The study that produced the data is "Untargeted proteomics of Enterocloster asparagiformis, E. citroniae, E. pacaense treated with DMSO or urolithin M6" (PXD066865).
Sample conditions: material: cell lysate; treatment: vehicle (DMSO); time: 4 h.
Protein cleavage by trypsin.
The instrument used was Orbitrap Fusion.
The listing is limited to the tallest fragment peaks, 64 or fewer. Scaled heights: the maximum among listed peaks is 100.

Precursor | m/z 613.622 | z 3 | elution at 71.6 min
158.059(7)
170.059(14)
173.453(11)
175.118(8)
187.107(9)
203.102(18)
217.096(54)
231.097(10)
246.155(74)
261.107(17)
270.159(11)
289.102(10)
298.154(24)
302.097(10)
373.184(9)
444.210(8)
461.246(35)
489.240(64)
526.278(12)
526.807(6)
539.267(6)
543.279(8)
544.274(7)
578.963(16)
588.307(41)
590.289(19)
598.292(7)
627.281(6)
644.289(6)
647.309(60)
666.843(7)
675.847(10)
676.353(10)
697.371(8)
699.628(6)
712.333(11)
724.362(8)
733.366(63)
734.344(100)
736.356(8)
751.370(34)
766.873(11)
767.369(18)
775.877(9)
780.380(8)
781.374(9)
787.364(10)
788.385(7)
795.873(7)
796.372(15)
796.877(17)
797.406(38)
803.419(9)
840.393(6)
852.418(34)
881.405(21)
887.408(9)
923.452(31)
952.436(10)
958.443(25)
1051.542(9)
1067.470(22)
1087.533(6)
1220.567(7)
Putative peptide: no peptide assigned
Observed mass: 1837.844 Da